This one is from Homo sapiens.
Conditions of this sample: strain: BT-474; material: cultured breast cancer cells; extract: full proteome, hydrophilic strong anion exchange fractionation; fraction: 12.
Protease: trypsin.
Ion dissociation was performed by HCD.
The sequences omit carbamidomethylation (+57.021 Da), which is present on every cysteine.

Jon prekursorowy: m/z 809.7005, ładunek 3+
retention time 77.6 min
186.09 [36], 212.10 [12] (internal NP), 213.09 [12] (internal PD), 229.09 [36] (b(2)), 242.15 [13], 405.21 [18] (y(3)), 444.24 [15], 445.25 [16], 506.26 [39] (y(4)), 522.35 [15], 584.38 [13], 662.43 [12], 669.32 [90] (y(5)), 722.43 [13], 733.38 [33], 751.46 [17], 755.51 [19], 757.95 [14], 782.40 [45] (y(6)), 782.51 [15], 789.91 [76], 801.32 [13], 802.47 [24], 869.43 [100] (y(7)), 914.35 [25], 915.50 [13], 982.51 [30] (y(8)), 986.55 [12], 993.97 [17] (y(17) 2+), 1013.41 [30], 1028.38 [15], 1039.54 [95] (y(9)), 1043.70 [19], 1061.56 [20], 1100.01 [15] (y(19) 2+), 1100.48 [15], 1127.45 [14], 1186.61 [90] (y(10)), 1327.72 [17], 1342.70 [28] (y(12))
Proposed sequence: [+43.0058]-ANPDPNCCLGVFGLSLYTTER 99%
Chemical formula: C103H159N29O35S2 | Calculated mass: 2426.0995 Da | Protein's organism: Homo sapiens | Observed mass: 2426.080 Da | Residues whose order the peaks leave open: A1-N2, P3-D4, P5-L9, G10-V11, T19-R21